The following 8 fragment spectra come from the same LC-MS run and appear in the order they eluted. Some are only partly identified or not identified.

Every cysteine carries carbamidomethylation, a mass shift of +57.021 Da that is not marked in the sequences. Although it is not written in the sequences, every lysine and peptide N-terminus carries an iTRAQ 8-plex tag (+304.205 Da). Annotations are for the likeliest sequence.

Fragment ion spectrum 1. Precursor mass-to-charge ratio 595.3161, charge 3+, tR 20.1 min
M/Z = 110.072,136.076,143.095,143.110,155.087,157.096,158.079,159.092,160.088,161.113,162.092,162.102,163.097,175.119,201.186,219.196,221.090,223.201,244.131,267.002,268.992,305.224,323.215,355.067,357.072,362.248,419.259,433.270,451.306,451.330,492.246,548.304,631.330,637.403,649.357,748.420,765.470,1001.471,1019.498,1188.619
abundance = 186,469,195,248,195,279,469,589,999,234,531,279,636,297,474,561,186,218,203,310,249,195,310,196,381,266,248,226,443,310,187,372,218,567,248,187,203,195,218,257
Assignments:
| m/z | ion |
|---|---|
| 451.330 | y1 +K |
| 637.403 | y2 +W |
| 765.470 | y3 +Q |
| 419.259 | b2 +GG |
| 548.304 | b3 +E |
| 649.357 | b4 +T |
| 1019.498 | b8 |
| 748.420 | y3-NH3 |
| 631.330 | b4-H2O |
| 1001.471 | b8-H2O |
| 159.092 | imm(W) |
Leading candidate: GGETPGSEQWK
P(correct): 80%

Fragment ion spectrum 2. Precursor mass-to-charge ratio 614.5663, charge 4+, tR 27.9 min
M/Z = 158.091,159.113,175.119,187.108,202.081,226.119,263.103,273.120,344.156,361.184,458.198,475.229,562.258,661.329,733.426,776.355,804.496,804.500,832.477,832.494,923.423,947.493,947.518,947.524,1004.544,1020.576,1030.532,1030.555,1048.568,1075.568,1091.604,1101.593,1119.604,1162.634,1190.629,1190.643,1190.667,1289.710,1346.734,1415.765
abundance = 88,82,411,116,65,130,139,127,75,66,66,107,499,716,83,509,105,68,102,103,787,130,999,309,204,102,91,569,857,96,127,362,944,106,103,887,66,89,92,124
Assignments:
| m/z | ion |
|---|---|
| 175.119 | y1 +R |
| 361.184 | y3 +AD |
| 475.229 | y4 +N |
| 562.258 | y5 +S |
| 661.329 | y6 +V |
| 776.355 | y7 +D |
| 923.423 | y8 +F |
| 733.426 | b5 |
| 832.494 | b6 +V |
| 947.518 | b7 +D |
| 1048.568 | b8 +T |
| 1119.604 | b9 +A |
| 1190.643 | b10 +A |
| 1289.710 | b11 +V |
| 1346.734 | b12 +G |
| 947.493 | b17^2+ |
| 158.091 | y1-NH3 |
| 273.120 | y2-NH3 |
| 344.156 | y3-NH3 |
| 458.198 | y4-NH3 |
| 1030.555 | b8-H2O |
| 1101.593 | b9-H2O |
| 1415.765 | b13-H2O |
| 804.500 | a6 |
| 1020.576 | a8 |
| 1091.604 | a9 |
| 159.113 | int(SV-CO) |
| 187.108 | int(SV) |
| 202.081 | int(SN) |
| 263.103 | int(FD) |
Leading candidate: RGTGGVDTAAVGSVFDVSNADR
P(correct): 99%

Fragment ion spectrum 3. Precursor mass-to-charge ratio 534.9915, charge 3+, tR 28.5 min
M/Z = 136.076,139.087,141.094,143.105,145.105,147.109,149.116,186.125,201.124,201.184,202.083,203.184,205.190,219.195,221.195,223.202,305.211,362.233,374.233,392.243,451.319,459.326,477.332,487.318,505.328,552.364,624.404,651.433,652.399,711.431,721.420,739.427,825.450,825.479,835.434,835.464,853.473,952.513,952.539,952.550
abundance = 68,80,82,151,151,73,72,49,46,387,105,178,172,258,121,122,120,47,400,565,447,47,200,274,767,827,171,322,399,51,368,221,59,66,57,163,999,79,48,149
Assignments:
| m/z | ion |
|---|---|
| 451.319 | y1 +K |
| 552.364 | y2 +T |
| 651.433 | y3 +V |
| 392.243 | b1 +S |
| 505.328 | b2 +L |
| 652.399 | b3 +F |
| 739.427 | b4 +S |
| 853.473 | b5 +N |
| 952.539 | b6 +V |
| 487.318 | b2-H2O |
| 721.420 | b4-H2O |
| 835.464 | b5-H2O |
| 477.332 | a2 |
| 624.404 | a3 |
| 711.431 | a4 |
| 825.479 | a5 |
| 201.124 | int(VT) |
| 202.083 | int(SN) |
| 305.211 | cleaved tag |
Leading candidate: SLFSNVVTK
P(correct): 99%

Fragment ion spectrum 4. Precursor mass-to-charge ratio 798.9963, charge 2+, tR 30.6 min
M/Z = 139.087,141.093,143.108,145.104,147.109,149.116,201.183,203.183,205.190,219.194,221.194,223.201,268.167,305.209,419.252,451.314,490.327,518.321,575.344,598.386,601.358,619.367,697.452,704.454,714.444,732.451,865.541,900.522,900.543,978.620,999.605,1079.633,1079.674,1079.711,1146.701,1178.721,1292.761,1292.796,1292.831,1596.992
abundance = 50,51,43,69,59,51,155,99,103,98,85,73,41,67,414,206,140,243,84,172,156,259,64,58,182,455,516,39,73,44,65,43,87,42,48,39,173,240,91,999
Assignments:
| m/z | ion |
|---|---|
| 451.314 | y1 +K |
| 598.386 | y2 +F |
| 697.452 | y3 +V |
| 865.541 | y5 +PA |
| 978.620 | y6 +L |
| 1079.674 | y7 +T |
| 1178.721 | y8 +V |
| 419.252 | b1 +N |
| 518.321 | b2 +V |
| 619.367 | b3 +T |
| 732.451 | b4 +L |
| 900.543 | b6 +PA |
| 999.605 | b7 +V |
| 601.358 | b3-H2O |
| 714.444 | b4-H2O |
| 490.327 | a2 |
| 704.454 | a4 |
| 1596.992 | p |
| 268.167 | int(PAV) |
| 305.209 | cleaved tag |
Leading candidate: NVTLPAVFK
P(correct): 99%

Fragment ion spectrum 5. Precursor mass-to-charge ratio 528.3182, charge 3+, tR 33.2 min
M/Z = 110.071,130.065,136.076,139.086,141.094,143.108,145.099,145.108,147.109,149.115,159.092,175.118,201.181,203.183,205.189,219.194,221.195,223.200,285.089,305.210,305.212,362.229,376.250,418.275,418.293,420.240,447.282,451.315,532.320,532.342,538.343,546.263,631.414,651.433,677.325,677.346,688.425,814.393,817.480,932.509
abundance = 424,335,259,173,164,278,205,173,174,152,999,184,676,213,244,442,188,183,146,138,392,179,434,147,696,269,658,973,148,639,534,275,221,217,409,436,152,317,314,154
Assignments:
| m/z | ion |
|---|---|
| 451.315 | y1 +K |
| 538.343 | y2 +S |
| 651.433 | y3 +L |
| 418.293 | b1 +L |
| 532.342 | b2 +N |
| 631.414 | b3 +V |
| 817.480 | b4 +W |
| 932.509 | b5 +D |
| 159.092 | imm(W) |
| 305.210 | cleaved tag |
Leading candidate: LNVWDLSK
P(correct): 99%

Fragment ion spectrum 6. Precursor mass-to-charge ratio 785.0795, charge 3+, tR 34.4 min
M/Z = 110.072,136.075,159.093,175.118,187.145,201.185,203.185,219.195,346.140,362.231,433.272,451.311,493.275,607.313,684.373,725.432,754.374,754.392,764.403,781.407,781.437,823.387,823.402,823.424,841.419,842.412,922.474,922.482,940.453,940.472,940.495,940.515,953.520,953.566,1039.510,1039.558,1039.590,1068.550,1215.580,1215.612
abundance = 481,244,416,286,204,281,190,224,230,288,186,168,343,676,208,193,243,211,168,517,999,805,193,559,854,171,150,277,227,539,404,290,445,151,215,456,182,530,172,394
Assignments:
| m/z | ion |
|---|---|
| 175.118 | y1 +R |
| 684.373 | y6 |
| 781.437 | y7 +P |
| 953.520 | y9 +TA |
| 1068.550 | y10 +D |
| 1215.612 | y11 +F |
| 362.231 | b1 +G |
| 493.275 | b2 +M |
| 607.313 | b3 +N |
| 754.392 | b4 +F |
| 841.419 | b5 +S |
| 940.495 | b6 +V |
| 1039.558 | b7 +V |
| 764.403 | y7-NH3 |
| 823.402 | b5-H2O |
| 922.474 | b6-H2O |
| 110.072 | imm(H) |
Leading candidate: GMNFSVVVFDTAPTGHTLR
P(correct): 99%

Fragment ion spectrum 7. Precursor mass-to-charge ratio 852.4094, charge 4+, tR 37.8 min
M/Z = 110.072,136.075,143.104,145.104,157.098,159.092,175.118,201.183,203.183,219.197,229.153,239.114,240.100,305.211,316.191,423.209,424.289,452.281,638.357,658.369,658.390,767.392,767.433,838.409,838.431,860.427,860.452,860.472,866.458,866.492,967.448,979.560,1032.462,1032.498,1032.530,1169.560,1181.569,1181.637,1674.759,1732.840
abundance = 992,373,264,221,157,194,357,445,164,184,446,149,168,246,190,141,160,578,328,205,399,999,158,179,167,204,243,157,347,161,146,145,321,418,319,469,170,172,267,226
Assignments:
| m/z | ion |
|---|---|
| 175.118 | y1 +R |
| 658.390 | y5 |
| 860.452 | y7 +SD |
| 1032.498 | y9 +GD |
| 1169.560 | y10 +H |
| 1674.759 | y15 |
| 452.281 | b1 +F |
| 638.357 | b2 +W |
| 767.392 | b3 +E |
| 866.458 | b4 +V |
| 979.560 | b5 +I |
| 1181.637 | b7 +SD |
| 1732.840 | b12 |
| 424.289 | a1 |
| 110.072 | imm(H) |
| 136.075 | imm(Y) |
| 159.092 | imm(W) |
| 305.211 | cleaved tag |
Leading candidate: FWEVISDEHGIDPTGSYHGDSDLQLER
P(correct): 90%

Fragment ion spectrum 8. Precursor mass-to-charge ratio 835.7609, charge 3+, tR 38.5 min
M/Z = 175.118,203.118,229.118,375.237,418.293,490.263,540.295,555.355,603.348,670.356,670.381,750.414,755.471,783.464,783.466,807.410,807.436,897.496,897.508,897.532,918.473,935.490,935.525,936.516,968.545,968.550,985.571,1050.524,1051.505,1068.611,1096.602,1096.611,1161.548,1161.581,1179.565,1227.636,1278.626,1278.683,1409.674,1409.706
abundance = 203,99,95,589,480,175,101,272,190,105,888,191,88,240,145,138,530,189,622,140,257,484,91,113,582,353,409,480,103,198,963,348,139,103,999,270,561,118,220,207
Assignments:
| m/z | ion |
|---|---|
| 175.118 | y1 +R |
| 375.237 | y3 +SL |
| 490.263 | y4 +D |
| 603.348 | y5 +L |
| 750.414 | y6 +F |
| 807.436 | y7 +G |
| 935.490 | y8 +Q |
| 1050.524 | y9 +D |
| 1179.565 | y10 +E |
| 1278.626 | y11 +V |
| 1409.674 | y12 +M |
| 418.293 | b1 +L |
| 555.355 | b2 +H |
| 670.381 | b3 +D |
| 783.466 | b4 +I |
| 897.508 | b5 +N |
| 968.545 | b6 +A |
| 1096.602 | b7 +Q |
| 1227.636 | b8 +M |
| 918.473 | y8-NH3 |
| 1161.548 | y10-H2O |
| 540.295 | b7-NH3^2+ |
| 755.471 | a4 |
| 1068.611 | a7 |
| 229.118 | int(DI) |
Leading candidate: LHDINAQMVEDQGFLDSLR
P(correct): 99%

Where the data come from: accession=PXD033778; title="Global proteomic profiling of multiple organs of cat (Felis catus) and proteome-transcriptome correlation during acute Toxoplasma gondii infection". Biological source: Felis catus. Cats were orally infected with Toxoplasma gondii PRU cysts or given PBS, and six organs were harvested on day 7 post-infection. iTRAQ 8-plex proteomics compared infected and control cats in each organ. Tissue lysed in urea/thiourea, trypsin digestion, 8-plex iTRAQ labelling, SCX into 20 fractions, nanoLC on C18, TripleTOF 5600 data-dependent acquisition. Digest: trypsin. The instrument was TripleTOF 5600.